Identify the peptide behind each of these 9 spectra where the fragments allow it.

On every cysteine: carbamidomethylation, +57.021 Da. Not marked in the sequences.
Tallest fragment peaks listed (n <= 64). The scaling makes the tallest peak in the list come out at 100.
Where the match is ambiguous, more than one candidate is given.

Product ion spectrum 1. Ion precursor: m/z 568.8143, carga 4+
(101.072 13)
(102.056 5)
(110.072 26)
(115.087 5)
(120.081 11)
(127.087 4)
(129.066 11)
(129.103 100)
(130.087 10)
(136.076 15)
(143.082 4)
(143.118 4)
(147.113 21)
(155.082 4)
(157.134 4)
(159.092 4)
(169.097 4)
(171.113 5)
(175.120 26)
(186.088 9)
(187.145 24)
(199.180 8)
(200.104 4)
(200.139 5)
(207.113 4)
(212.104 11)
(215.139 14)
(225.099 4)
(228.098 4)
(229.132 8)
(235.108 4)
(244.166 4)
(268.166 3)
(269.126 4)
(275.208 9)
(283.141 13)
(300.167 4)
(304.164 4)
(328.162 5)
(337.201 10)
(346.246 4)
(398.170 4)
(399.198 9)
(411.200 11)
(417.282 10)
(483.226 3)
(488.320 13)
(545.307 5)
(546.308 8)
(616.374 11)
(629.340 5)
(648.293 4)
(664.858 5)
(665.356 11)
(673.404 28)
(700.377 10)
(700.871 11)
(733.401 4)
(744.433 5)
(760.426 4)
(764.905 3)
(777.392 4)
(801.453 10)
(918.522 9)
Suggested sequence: KLGFGMVGKPGGAGAAAGAGGAAAAKK as its M+1 isotope (99%)
Modified residues: none
Species: Neurospora crassa
Order not fixed by the main ion series: K1-V7, G8-K9, P10-G14, G21-A22
Labelled peaks:
(101.072 13) "?"
(102.056 5) "?"
(110.072 26) "?"
(115.087 5) "?"
(120.081 11) "immonium F"
(127.087 4) "?"
(129.066 11) "?"
(129.103 100) "y1-H2O"
(130.087 10) "y1-NH3"
(136.076 15) "?"
(143.082 4) "?"
(143.118 4) "?"
(147.113 21) "y1"
(155.082 4) "?"
(157.134 4) "?"
(159.092 4) "?"
(169.097 4) "?"
(171.113 5) "?"
(175.120 26) "?"
(186.088 9) "internal-GGA"
(187.145 24) "?"
(199.180 8) "?"
(200.104 4) "internal-AGA"
(200.139 5) "?"
(207.113 4) "?"
(212.104 11) "internal-PGG"
(215.139 14) "?"
(225.099 4) "?"
(228.098 4) "?"
(229.132 8) "?"
(235.108 4) "?"
(244.166 4) "?"
(268.166 3) "?"
(269.126 4) "?"
(275.208 9) "y2"
(283.141 13) "internal-PGGA"
(300.167 4) "?"
(304.164 4) "?"
(328.162 5) "?"
(337.201 10) "y8 2+"
(346.246 4) "y3"
(398.170 4) "?"
(399.198 9) "?"
(411.200 11) "internal-PGGAGA"
(417.282 10) "y4"
(483.226 3) "?"
(488.320 13) "y5"
(545.307 5) "?"
(546.308 8) "?"
(616.374 11) "y7"
(629.340 5) "b14 2+"
(648.293 4) "?"
(664.858 5) "b15 2+"
(665.356 11) "b15 2+ M+1"
(673.404 28) "y8"
(700.377 10) "b16 2+"
(700.871 11) "?"
(733.401 4) "b7"
(744.433 5) "y9"
(760.426 4) "?"
(764.905 3) "?"
(777.392 4) "?"
(801.453 10) "y10"
(918.522 9) "b9"

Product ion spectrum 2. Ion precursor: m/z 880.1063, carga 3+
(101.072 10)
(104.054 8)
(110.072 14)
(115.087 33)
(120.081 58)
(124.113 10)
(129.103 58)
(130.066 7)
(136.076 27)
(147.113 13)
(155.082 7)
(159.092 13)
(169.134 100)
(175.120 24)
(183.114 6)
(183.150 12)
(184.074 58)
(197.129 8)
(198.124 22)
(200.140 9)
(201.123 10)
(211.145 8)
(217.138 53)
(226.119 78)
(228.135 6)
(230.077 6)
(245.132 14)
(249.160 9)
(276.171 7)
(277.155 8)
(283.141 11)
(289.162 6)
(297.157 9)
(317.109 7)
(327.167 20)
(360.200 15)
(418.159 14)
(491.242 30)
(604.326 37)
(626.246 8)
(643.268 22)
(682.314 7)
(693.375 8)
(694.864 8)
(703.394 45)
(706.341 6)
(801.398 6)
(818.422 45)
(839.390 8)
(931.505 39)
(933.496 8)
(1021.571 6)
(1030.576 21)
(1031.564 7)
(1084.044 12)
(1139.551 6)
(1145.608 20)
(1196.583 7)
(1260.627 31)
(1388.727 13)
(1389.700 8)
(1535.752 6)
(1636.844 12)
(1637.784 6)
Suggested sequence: LMPQTSNDITFKDDVLDVLMANR as its M+2 isotope (95%)
Modified residues: none
Species: Neurospora crassa
Order not fixed by the main ion series: L1-M2, P3-Q4, T5-I9, T10-F11
Labelled peaks:
(101.072 10) "immonium Q"
(104.054 8) "immonium M"
(110.072 14) "?"
(115.087 33) "?"
(120.081 58) "immonium F"
(124.113 10) "?"
(129.103 58) "?"
(130.066 7) "?"
(136.076 27) "?"
(147.113 13) "?"
(155.082 7) "?"
(159.092 13) "?"
(169.134 100) "?"
(175.120 24) "y1"
(183.114 6) "?"
(183.150 12) "?"
(184.074 58) "?"
(197.129 8) "?"
(198.124 22) "internal-PQ-CO"
(200.140 9) "?"
(201.123 10) "?"
(211.145 8) "?"
(217.138 53) "a2"
(226.119 78) "internal-PQ"
(228.135 6) "?"
(230.077 6) "internal-ND"
(245.132 14) "b2"
(249.160 9) "?"
(276.171 7) "internal-FK"
(277.155 8) "?"
(283.141 11) "?"
(289.162 6) "y2"
(297.157 9) "?"
(317.109 7) "internal-SND"
(327.167 20) "internal-PQT"
(360.200 15) "y3"
(418.159 14) "internal-TSND"
(491.242 30) "y4"
(604.326 37) "y5"
(626.246 8) "?"
(643.268 22) "internal-PQTSND"
(682.314 7) "?"
(693.375 8) "?"
(694.864 8) "y12 2+"
(703.394 45) "y6"
(706.341 6) "?"
(801.398 6) "y7-NH3"
(818.422 45) "y7"
(839.390 8) "?"
(931.505 39) "y8"
(933.496 8) "?"
(1021.571 6) "?"
(1030.576 21) "y9"
(1031.564 7) "?"
(1084.044 12) "y19 2+"
(1139.551 6) "y20-NH3 2+"
(1145.608 20) "y10"
(1196.583 7) "?"
(1260.627 31) "y11"
(1388.727 13) "y12"
(1389.700 8) "?"
(1535.752 6) "?"
(1636.844 12) "y14"
(1637.784 6) "?"

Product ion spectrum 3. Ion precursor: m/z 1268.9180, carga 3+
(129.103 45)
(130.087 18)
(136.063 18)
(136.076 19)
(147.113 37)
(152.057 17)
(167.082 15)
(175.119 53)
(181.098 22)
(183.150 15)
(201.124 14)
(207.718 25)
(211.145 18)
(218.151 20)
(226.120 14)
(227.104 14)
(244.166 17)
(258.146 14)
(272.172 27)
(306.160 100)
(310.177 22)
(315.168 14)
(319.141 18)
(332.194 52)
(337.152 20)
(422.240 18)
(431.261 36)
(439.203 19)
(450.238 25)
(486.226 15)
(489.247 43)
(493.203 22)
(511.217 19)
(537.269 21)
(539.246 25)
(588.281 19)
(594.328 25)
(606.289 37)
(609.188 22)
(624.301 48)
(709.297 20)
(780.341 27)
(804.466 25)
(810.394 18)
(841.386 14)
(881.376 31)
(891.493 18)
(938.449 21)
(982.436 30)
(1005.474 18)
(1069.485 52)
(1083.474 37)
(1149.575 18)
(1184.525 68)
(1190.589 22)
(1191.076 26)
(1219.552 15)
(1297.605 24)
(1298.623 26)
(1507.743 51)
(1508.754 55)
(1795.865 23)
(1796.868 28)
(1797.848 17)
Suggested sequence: SAVPPPMTAAQQM(+15.99)PPPQSPEMAS(+79.97)GAVEESPLYVNAK as its M+1 isotope (40%) / SAVPPPM(+15.99)TAAQQMPPPQSPEMAS(+79.97)GAVEESPLYVNAK as its M+1 isotope (30%) / SAVPPPMTAAQQMPPPQSPEM(+15.99)AS(+79.97)GAVEESPLYVNAK as its M+1 isotope (10%) / SAVPPPMTAAQQMPPPQS(+79.97)PEM(+15.99)ASGAVEESPLYVNAK as its M+1 isotope (10%)
The doubt is over which residue is modified.
Species: Neurospora crassa
Labelled peaks (best match):
(129.103 45) "y1-H2O"
(130.087 18) "y1-NH3"
(136.063 18) "?"
(136.076 19) "immonium Y"
(147.113 37) "y1"
(152.057 17) "?"
(167.082 15) "?"
(175.119 53) "?"
(181.098 22) "?"
(183.150 15) "?"
(201.124 14) "y2-NH3"
(207.718 25) "?"
(211.145 18) "?"
(218.151 20) "y2"
(226.120 14) "?"
(227.104 14) "?"
(244.166 17) "?"
(258.146 14) "b3"
(272.172 27) "?"
(306.160 100) "?"
(310.177 22) "?"
(315.168 14) "y3-NH3"
(319.141 18) "?"
(332.194 52) "y3"
(337.152 20) "?"
(422.240 18) "?"
(431.261 36) "y4"
(439.203 19) "?"
(450.238 25) "?"
(486.226 15) "?"
(489.247 43) "?"
(493.203 22) "?"
(511.217 19) "?"
(537.269 21) "?"
(539.246 25) "?"
(588.281 19) "?"
(594.328 25) "y5"
(606.289 37) "?"
(609.188 22) "?"
(624.301 48) "?"
(709.297 20) "?"
(780.341 27) "?"
(804.466 25) "y7"
(810.394 18) "?"
(841.386 14) "?"
(881.376 31) "?"
(891.493 18) "y8"
(938.449 21) "?"
(982.436 30) "?"
(1005.474 18) "?"
(1069.485 52) "?"
(1083.474 37) "?"
(1149.575 18) "y10"
(1184.525 68) "?"
(1190.589 22) "y23-H3PO4 2+"
(1191.076 26) "?"
(1219.552 15) "?"
(1297.605 24) "?"
(1298.623 26) "?"
(1507.743 51) "?"
(1508.754 55) "?"
(1795.865 23) "?"
(1796.868 28) "?"
(1797.848 17) "?"

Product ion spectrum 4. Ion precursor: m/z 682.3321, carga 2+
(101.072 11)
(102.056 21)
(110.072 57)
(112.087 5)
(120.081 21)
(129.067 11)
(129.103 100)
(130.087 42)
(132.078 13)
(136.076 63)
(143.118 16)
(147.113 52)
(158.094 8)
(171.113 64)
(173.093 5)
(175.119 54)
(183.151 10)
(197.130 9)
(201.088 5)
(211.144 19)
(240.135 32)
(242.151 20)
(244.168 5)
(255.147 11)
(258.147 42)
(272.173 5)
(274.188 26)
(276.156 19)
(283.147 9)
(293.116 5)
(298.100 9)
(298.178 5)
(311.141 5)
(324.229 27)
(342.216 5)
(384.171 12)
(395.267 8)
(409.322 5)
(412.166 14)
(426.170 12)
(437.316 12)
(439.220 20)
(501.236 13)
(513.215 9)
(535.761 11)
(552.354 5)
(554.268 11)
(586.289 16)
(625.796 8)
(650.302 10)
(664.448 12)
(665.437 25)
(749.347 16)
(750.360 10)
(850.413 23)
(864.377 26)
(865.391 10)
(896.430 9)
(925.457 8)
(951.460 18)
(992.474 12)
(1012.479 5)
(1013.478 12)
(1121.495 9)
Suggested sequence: LGAEKDYFYEK as its M+1 isotope (99%)
Modified residues: none
Species: Neurospora crassa
Order not fixed by the main ion series: L1-G2
Labelled peaks:
(101.072 11) "?"
(102.056 21) "immonium E"
(110.072 57) "?"
(112.087 5) "?"
(120.081 21) "immonium F"
(129.067 11) "?"
(129.103 100) "y1-H2O"
(130.087 42) "y1-NH3"
(132.078 13) "?"
(136.076 63) "immonium Y"
(143.118 16) "a2"
(147.113 52) "y1"
(158.094 8) "?"
(171.113 64) "b2"
(173.093 5) "?"
(175.119 54) "?"
(183.151 10) "?"
(197.130 9) "?"
(201.088 5) "?"
(211.144 19) "?"
(240.135 32) "?"
(242.151 20) "b3"
(244.168 5) "?"
(255.147 11) "?"
(258.147 42) "y2-H2O"
(272.173 5) "?"
(274.188 26) "?"
(276.156 19) "y2"
(283.147 9) "?"
(293.116 5) "?"
(298.100 9) "?"
(298.178 5) "?"
(311.141 5) "?"
(324.229 27) "?"
(342.216 5) "?"
(384.171 12) "?"
(395.267 8) "?"
(409.322 5) "?"
(412.166 14) "?"
(426.170 12) "internal-DYF"
(437.316 12) "?"
(439.220 20) "y3"
(501.236 13) "?"
(513.215 9) "?"
(535.761 11) "?"
(552.354 5) "?"
(554.268 11) "?"
(586.289 16) "y4"
(625.796 8) "?"
(650.302 10) "?"
(664.448 12) "?"
(665.437 25) "?"
(749.347 16) "y5"
(750.360 10) "?"
(850.413 23) "?"
(864.377 26) "y6"
(865.391 10) "?"
(896.430 9) "?"
(925.457 8) "?"
(951.460 18) "?"
(992.474 12) "y7"
(1012.479 5) "?"
(1013.478 12) "?"
(1121.495 9) "?"

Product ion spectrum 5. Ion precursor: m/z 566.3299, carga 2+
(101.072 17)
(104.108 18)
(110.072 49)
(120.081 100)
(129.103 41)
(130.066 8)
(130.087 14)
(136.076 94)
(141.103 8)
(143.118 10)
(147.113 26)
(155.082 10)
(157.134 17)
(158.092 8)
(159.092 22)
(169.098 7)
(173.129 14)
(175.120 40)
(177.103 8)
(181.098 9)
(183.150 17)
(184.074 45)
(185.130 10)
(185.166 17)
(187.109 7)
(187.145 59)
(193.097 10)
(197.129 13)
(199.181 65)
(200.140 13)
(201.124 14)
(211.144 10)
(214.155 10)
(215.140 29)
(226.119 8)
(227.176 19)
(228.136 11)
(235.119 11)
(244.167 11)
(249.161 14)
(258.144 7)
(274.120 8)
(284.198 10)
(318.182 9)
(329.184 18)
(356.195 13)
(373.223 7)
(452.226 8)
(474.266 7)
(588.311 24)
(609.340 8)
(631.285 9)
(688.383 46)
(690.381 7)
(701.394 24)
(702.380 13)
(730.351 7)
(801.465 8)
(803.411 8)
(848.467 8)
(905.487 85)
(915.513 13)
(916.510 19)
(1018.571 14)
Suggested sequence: ILGFLNTPTR (99%)
Modified residues: none
Species: Neurospora crassa
Termini: one end was not made by the enzyme
Order not fixed by the main ion series: P8-T9
Labelled peaks:
(101.072 17) "?"
(104.108 18) "?"
(110.072 49) "?"
(120.081 100) "immonium F"
(129.103 41) "?"
(130.066 8) "?"
(130.087 14) "?"
(136.076 94) "?"
(141.103 8) "?"
(143.118 10) "?"
(147.113 26) "?"
(155.082 10) "?"
(157.134 17) "?"
(158.092 8) "y1-NH3"
(159.092 22) "?"
(169.098 7) "?"
(173.129 14) "?"
(175.120 40) "y1"
(177.103 8) "?"
(181.098 9) "?"
(183.150 17) "?"
(184.074 45) "?"
(185.130 10) "?"
(185.166 17) "?"
(187.109 7) "?"
(187.145 59) "?"
(193.097 10) "?"
(197.129 13) "?"
(199.181 65) "a2"
(200.140 13) "?"
(201.124 14) "?"
(211.144 10) "?"
(214.155 10) "?"
(215.140 29) "?"
(226.119 8) "?"
(227.176 19) "b2"
(228.136 11) "?"
(235.119 11) "?"
(244.167 11) "?"
(249.161 14) "?"
(258.144 7) "?"
(274.120 8) "?"
(284.198 10) "b3"
(318.182 9) "internal-LGF"
(329.184 18) "internal-LNT"
(356.195 13) "y3-NH3"
(373.223 7) "y3"
(452.226 8) "?"
(474.266 7) "y4"
(588.311 24) "y5"
(609.340 8) "?"
(631.285 9) "?"
(688.383 46) "?"
(690.381 7) "?"
(701.394 24) "y6"
(702.380 13) "?"
(730.351 7) "?"
(801.465 8) "?"
(803.411 8) "?"
(848.467 8) "y7"
(905.487 85) "y8"
(915.513 13) "?"
(916.510 19) "?"
(1018.571 14) "y9"

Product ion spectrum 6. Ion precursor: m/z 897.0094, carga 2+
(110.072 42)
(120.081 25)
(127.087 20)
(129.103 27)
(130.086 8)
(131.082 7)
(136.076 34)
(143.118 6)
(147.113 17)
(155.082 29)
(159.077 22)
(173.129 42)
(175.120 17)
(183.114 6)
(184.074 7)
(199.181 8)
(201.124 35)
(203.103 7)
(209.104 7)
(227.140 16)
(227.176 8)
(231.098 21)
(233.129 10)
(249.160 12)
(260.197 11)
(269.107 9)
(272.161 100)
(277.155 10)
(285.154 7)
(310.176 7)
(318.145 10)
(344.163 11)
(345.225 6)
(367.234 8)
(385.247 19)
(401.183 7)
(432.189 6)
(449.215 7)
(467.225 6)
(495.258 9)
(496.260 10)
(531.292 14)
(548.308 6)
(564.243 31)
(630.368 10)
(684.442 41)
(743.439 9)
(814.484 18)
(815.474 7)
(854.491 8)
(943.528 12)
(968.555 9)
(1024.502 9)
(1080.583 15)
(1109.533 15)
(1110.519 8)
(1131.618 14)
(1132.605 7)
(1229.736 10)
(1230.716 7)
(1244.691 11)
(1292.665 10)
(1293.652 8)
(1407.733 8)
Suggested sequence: SALLYLYNHTLDKLK as its M+1 isotope (99%)
Modified residues: none
Species: Neurospora crassa
Order not fixed by the main ion series: S1-A2, N8-K13
Labelled peaks:
(110.072 42) "immonium H"
(120.081 25) "?"
(127.087 20) "?"
(129.103 27) "y1-H2O"
(130.086 8) "y1-NH3"
(131.082 7) "a2"
(136.076 34) "immonium Y"
(143.118 6) "?"
(147.113 17) "y1"
(155.082 29) "?"
(159.077 22) "b2"
(173.129 42) "?"
(175.120 17) "?"
(183.114 6) "?"
(184.074 7) "?"
(199.181 8) "?"
(201.124 35) "?"
(203.103 7) "?"
(209.104 7) "?"
(227.140 16) "?"
(227.176 8) "?"
(231.098 21) "?"
(233.129 10) "?"
(249.160 12) "?"
(260.197 11) "y2"
(269.107 9) "?"
(272.161 100) "b3"
(277.155 10) "?"
(285.154 7) "?"
(310.176 7) "?"
(318.145 10) "?"
(344.163 11) "?"
(345.225 6) "?"
(367.234 8) "b4-H2O"
(385.247 19) "b4"
(401.183 7) "?"
(432.189 6) "?"
(449.215 7) "?"
(467.225 6) "internal-HTLD"
(495.258 9) "?"
(496.260 10) "?"
(531.292 14) "?"
(548.308 6) "b5"
(564.243 31) "?"
(630.368 10) "?"
(684.442 41) "?"
(743.439 9) "?"
(814.484 18) "?"
(815.474 7) "?"
(854.491 8) "?"
(943.528 12) "?"
(968.555 9) "y8"
(1024.502 9) "?"
(1080.583 15) "?"
(1109.533 15) "?"
(1110.519 8) "?"
(1131.618 14) "y9"
(1132.605 7) "?"
(1229.736 10) "?"
(1230.716 7) "?"
(1244.691 11) "y10"
(1292.665 10) "?"
(1293.652 8) "?"
(1407.733 8) "?"

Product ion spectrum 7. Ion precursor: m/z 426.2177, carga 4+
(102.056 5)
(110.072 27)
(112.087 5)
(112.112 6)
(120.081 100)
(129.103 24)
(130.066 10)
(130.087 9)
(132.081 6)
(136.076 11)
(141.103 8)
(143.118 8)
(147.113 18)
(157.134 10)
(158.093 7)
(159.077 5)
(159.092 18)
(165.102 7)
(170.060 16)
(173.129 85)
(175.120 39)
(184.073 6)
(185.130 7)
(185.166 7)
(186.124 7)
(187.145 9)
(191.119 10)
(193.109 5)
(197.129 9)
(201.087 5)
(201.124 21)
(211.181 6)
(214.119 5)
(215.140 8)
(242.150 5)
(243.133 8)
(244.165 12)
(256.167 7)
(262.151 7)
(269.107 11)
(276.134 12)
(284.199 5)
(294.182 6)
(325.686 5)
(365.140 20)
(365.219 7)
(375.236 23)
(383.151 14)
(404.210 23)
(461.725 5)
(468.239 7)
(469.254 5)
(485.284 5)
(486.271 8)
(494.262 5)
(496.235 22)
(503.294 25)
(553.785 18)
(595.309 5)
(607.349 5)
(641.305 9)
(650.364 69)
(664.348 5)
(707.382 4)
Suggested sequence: HMNLVLADAEEFRR as its M+1 isotope (99%)
Modified residues: none
Species: Neurospora crassa
Order not fixed by the main ion series: H1-M2, L6-A7, A9-R13
Labelled peaks:
(102.056 5) "immonium E"
(110.072 27) "immonium H"
(112.087 5) "immonium R-NH3"
(112.112 6) "?"
(120.081 100) "immonium F"
(129.103 24) "?"
(130.066 10) "?"
(130.087 9) "?"
(132.081 6) "?"
(136.076 11) "?"
(141.103 8) "?"
(143.118 8) "?"
(147.113 18) "?"
(157.134 10) "?"
(158.093 7) "y1-NH3"
(159.077 5) "?"
(159.092 18) "?"
(165.102 7) "?"
(170.060 16) "?"
(173.129 85) "?"
(175.120 39) "y1"
(184.073 6) "?"
(185.130 7) "?"
(185.166 7) "?"
(186.124 7) "?"
(187.145 9) "?"
(191.119 10) "?"
(193.109 5) "?"
(197.129 9) "?"
(201.087 5) "?"
(201.124 21) "?"
(211.181 6) "?"
(214.119 5) "?"
(215.140 8) "?"
(242.150 5) "?"
(243.133 8) "?"
(244.165 12) "?"
(256.167 7) "?"
(262.151 7) "?"
(269.107 11) "b2"
(276.134 12) "?"
(284.199 5) "internal-VLA"
(294.182 6) "?"
(325.686 5) "?"
(365.140 20) "b3-H2O"
(365.219 7) "?"
(375.236 23) "?"
(383.151 14) "b3"
(404.210 23) "y6 2+"
(461.725 5) "y7 2+"
(468.239 7) "a4"
(469.254 5) "?"
(485.284 5) "?"
(486.271 8) "?"
(494.262 5) "?"
(496.235 22) "b4"
(503.294 25) "?"
(553.785 18) "y9 2+"
(595.309 5) "b5"
(607.349 5) "?"
(641.305 9) "?"
(650.364 69) "?"
(664.348 5) "?"
(707.382 4) "?"

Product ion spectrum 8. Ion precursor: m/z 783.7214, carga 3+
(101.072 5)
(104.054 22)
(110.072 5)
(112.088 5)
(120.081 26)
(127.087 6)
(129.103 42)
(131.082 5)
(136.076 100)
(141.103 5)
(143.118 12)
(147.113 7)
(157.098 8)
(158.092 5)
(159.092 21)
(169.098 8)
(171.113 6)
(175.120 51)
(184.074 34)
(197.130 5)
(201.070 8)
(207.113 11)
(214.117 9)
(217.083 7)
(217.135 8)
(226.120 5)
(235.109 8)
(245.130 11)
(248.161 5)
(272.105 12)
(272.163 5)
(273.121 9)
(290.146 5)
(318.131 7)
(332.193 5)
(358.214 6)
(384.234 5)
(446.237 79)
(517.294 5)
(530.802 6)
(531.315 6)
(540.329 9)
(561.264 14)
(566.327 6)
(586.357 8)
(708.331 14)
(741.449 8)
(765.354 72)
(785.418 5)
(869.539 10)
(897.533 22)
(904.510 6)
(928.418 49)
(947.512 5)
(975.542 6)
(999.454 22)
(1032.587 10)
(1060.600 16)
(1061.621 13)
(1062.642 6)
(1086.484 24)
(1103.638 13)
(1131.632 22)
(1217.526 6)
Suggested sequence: GVGIGRPFLYAMSAYGFDGVDR as its M+1 isotope (99%)
Modified residues: none
Species: Neurospora crassa
Order not fixed by the main ion series: G1-V2, I4-R6, P7-L9, G19-V20
Labelled peaks:
(101.072 5) "?"
(104.054 22) "immonium M"
(110.072 5) "?"
(112.088 5) "immonium R-NH3"
(120.081 26) "immonium F"
(127.087 6) "?"
(129.103 42) "a2"
(131.082 5) "?"
(136.076 100) "immonium Y"
(141.103 5) "?"
(143.118 12) "internal-GI-CO"
(147.113 7) "?"
(157.098 8) "b2"
(158.092 5) "y1-NH3"
(159.092 21) "?"
(169.098 8) "?"
(171.113 6) "internal-GI"
(175.120 51) "y1"
(184.074 34) "?"
(197.130 5) "?"
(201.070 8) "?"
(207.113 11) "internal-YA-CO"
(214.117 9) "b3"
(217.083 7) "?"
(217.135 8) "internal-PF-CO"
(226.120 5) "?"
(235.109 8) "internal-YA"
(245.130 11) "internal-PF"
(248.161 5) "?"
(272.105 12) "?"
(272.163 5) "?"
(273.121 9) "y2-NH3"
(290.146 5) "y2"
(318.131 7) "?"
(332.193 5) "?"
(358.214 6) "internal-PFL"
(384.234 5) "internal-GIGR"
(446.237 79) "y4"
(517.294 5) "?"
(530.802 6) "b10 2+"
(531.315 6) "?"
(540.329 9) "b6"
(561.264 14) "y5"
(566.327 6) "b11 2+"
(586.357 8) "?"
(708.331 14) "y6"
(741.449 8) "?"
(765.354 72) "y7"
(785.418 5) "?"
(869.539 10) "a9"
(897.533 22) "b9"
(904.510 6) "?"
(928.418 49) "y8"
(947.512 5) "?"
(975.542 6) "?"
(999.454 22) "y9"
(1032.587 10) "?"
(1060.600 16) "b10"
(1061.621 13) "?"
(1062.642 6) "?"
(1086.484 24) "y10"
(1103.638 13) "a11"
(1131.632 22) "b11"
(1217.526 6) "y11"

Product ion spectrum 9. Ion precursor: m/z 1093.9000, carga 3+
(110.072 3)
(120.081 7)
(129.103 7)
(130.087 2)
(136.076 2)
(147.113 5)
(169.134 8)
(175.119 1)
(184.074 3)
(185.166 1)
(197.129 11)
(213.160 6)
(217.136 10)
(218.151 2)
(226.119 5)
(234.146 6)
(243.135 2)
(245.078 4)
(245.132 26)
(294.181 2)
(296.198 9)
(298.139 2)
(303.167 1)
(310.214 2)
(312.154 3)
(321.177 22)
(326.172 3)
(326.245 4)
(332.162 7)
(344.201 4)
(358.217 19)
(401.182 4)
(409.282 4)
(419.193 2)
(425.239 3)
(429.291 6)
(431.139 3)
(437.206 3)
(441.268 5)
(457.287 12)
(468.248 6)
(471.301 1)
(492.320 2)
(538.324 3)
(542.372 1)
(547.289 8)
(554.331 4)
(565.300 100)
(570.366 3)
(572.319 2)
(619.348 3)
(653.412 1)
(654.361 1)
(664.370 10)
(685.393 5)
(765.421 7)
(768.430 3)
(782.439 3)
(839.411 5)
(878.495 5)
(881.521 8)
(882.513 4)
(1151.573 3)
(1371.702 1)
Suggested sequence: LMLVLDPVP(+15.99)VVIEDADEFDGSELTVPFSSK as its M+2 isotope (90%)
Modified residues: oxidation on P9
Species: Neurospora crassa
Order not fixed by the main ion series: L1-M2, P9-D19, G20-E22
Labelled peaks:
(110.072 3) "?"
(120.081 7) "immonium F"
(129.103 7) "y1-H2O"
(130.087 2) "y1-NH3"
(136.076 2) "?"
(147.113 5) "y1"
(169.134 8) "internal-PV-CO"
(175.119 1) "?"
(184.074 3) "?"
(185.166 1) "internal-LV-CO"
(197.129 11) "internal-PV"
(213.160 6) "internal-LV"
(217.136 10) "a2"
(218.151 2) "?"
(226.119 5) "?"
(234.146 6) "y2"
(243.135 2) "internal-IE"
(245.078 4) "internal-ED"
(245.132 26) "b2"
(294.181 2) "?"
(296.198 9) "?"
(298.139 2) "?"
(303.167 1) "y3-H2O"
(310.214 2) "?"
(312.154 3) "internal-DPV"
(321.177 22) "y3"
(326.172 3) "internal-LDP"
(326.245 4) "internal-LVL"
(332.162 7) "internal-PFS"
(344.201 4) "internal-MLV"
(358.217 19) "b3"
(401.182 4) "?"
(409.282 4) "?"
(419.193 2) "internal-PFSS"
(425.239 3) "internal-VLDP"
(429.291 6) "a4"
(431.139 3) "internal-EDAD"
(437.206 3) "?"
(441.268 5) "?"
(457.287 12) "b4"
(468.248 6) "y4"
(471.301 1) "?"
(492.320 2) "?"
(538.324 3) "?"
(542.372 1) "a5"
(547.289 8) "y5-H2O"
(554.331 4) "?"
(565.300 100) "y5"
(570.366 3) "b5"
(572.319 2) "?"
(619.348 3) "?"
(653.412 1) "?"
(654.361 1) "?"
(664.370 10) "y6"
(685.393 5) "b6"
(765.421 7) "y7"
(768.430 3) "?"
(782.439 3) "b7"
(839.411 5) "?"
(878.495 5) "y8"
(881.521 8) "b8"
(882.513 4) "?"
(1151.573 3) "y11"
(1371.702 1) "?"

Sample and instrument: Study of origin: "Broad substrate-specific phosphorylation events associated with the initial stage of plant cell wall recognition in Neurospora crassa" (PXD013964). The specimen is from Neurospora crassa. The proteins underwent trypsin digestion. Instrument of acquisition: Q Exactive.